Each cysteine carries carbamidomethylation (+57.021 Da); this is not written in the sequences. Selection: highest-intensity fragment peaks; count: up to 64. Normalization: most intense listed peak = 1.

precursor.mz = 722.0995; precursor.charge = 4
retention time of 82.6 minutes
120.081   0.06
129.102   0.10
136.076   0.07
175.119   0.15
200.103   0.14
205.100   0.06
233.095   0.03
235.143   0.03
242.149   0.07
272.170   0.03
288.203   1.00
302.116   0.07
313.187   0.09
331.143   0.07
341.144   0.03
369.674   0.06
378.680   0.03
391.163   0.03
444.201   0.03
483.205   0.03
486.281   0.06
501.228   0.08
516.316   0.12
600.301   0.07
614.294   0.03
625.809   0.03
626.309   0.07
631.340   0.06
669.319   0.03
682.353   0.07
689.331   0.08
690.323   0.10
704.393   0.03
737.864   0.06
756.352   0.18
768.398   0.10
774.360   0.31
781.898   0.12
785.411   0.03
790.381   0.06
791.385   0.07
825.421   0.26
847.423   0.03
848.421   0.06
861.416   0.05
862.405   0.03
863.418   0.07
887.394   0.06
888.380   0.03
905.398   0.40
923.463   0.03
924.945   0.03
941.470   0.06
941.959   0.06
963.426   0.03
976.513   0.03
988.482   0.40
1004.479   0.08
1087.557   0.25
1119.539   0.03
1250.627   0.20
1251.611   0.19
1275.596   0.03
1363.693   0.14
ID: KQDEVSSMVSTMAQLYVYGHDLDIR (very strong, 99%)
Intensity explained: 81%
Bond coverage: 17 of 24
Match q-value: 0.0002
Protein's organism: Mycobacterium tuberculosis
Order not shown by the fragments: K1-E4, S10-T11, A13-Q14, L22-D23
Peak annotations: 120.081 b(2)-H2O^2 | 136.076 imm. Y | 175.119 y(1) | 200.103 internal AQ | 205.100 internal TM-CO | 233.095 internal TM | 242.149 internal QL | 288.203 y(2) | 313.187 internal AQL | 331.143 internal MAQ | 378.680 b(7)-H2O^2 | 391.163 internal STMA | 444.201 b(8)-H2O^2 | 501.228 b(4) | 516.316 y(4) | 600.301 b(5) | 625.809 y(10)^2 | 631.340 y(5) | 669.319 b(6)-H2O | 682.353 y(11)^2 | 737.864 y(12)-NH3^2 | 756.352 b(7)-H2O | 768.398 y(6) | 774.360 b(7) | 781.898 y(13)^2 | 825.421 y(7) | 847.423 y(14)^2 | 887.394 b(8)-H2O | 888.380 b(8)-NH3 | 905.398 b(8) | 941.470 y(16)^2 | 941.959 y(16)^2+i | 988.482 y(8) | 1004.479 b(9) | 1087.557 y(9) | 1250.627 y(10) | 1251.611 y(10)+i | 1363.693 y(11)

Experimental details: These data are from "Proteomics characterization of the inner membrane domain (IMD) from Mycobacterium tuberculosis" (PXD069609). The sample originates from Mycobacterium tuberculosis TBR27. The sample: material: inner membrane domain fraction; medium: Middlebrook 7H9 with OADC. Peptides were produced with trypsin as the protease. Measurements were performed with Q Exactive as the instrument.